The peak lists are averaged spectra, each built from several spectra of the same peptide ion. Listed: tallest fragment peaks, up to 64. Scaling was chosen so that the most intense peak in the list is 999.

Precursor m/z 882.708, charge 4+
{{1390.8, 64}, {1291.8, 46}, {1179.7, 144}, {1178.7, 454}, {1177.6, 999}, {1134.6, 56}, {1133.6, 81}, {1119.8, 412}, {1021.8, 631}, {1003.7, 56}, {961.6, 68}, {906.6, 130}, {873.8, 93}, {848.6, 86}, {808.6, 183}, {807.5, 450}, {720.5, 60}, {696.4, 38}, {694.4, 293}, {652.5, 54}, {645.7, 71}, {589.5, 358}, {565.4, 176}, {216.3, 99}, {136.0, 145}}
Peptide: LTSKPNESLYEQKPEEPAPVLPSSVIESTTTR
Certainty: strong
Runners-up: none
Mods: none; Formula: C154H251N39O55; Calculated monoisotopic mass: 3526.8043 Da; Matched intensity: 82%; Bonds covered: 9 of 31; Residues whose order the peaks leave open: L1-Y10, E11-Q12, K13-A18, P19-V20, P22-S24, S28-R32
Interpreted peaks: 565.4 = y5; 694.4 = y6; 807.5 = y7; 906.6 = y8; 1177.6 = y11; 589.5 = y11^2+; 645.7 = y12^2+; 1133.6 = b10; 1390.8 = b12; 1021.8 = b18^2+; 1119.8 = b20^2+; 136.0 = immonium Y; 1134.6 = b10 13C; 1178.7 = y11 13C

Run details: Species sampled: Zea mays. Precursors were fragmented using HCD. The fragment scans are low resolution (about ±0.5 m/z).